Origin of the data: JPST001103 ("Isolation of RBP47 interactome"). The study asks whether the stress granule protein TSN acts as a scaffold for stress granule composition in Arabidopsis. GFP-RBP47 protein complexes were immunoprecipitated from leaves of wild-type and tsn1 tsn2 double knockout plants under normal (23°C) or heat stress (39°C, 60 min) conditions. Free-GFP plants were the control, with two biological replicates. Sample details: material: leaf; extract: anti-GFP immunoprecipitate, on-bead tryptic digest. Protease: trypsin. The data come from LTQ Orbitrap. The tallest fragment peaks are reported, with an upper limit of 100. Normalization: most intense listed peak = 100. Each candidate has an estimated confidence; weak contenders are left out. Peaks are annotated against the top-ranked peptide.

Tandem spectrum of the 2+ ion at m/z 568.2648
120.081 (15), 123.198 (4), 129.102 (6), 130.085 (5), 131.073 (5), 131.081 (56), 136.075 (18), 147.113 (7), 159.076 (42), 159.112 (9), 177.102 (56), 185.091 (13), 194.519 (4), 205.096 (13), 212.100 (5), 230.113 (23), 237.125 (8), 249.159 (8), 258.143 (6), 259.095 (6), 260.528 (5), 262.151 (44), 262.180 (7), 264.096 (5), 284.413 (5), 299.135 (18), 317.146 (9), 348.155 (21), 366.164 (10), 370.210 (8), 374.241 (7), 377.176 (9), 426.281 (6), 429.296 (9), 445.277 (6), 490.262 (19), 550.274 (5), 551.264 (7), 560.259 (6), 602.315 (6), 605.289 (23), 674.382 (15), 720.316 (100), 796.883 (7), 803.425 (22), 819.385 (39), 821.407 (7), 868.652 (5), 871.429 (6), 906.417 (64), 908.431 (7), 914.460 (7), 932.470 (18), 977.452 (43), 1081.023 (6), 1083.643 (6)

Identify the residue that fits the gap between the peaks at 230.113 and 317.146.
Here the gap is 87.033, a match for serine (S) with its residue mass of 87.032.

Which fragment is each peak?
131.081: a2; 159.076: b2; 212.100: b3-H2O; 230.113: b3; 258.143: internal ASV; 262.151: y2; 299.135: b4-H2O; 317.146: b4; 377.176: y3; 490.262: y4; 605.289: y5; 720.316: y6; 819.385: y7; 906.417: y8; 977.452: y9

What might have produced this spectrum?
SAASVDDIDSR
Conf.: high

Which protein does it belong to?
F9H16.4 protein (F9H16.4, Q9SYP0), residues 902 to 912 (other genes whose proteins hold it: 5).

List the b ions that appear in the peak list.
b2, b3 and b4.